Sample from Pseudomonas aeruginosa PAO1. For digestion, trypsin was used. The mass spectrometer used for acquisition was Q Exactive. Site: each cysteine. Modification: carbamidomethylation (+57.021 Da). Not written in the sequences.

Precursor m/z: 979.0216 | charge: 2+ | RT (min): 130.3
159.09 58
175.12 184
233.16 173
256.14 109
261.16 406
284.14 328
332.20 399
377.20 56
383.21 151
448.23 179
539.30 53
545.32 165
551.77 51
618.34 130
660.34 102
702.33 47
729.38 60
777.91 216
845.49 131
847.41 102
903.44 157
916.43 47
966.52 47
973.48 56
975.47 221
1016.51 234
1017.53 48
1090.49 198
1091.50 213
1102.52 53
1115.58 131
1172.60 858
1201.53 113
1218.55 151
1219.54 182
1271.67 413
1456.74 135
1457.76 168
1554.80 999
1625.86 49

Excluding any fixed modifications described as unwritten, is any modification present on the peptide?
No, none to report.

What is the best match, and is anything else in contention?
FLAAPWVGVLQDDAWLR
Match confidence: 99%

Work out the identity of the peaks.
159.09 imm W, 175.12 y1, 233.16 a2, 256.14 int PW-CO, 261.16 b2, 284.14 int PW, 332.20 b3, 383.21 int PWV, 539.30 int PWVGV, 545.32 y4, 660.34 y5, 729.38 y12 2+, 777.91 y13 2+, 903.44 y7, 1016.51 y8, 1115.58 y9, 1172.60 y10, 1271.67 y11, 1457.76 y12, 1554.80 y13, 1625.86 y14

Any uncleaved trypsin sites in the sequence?
No, none.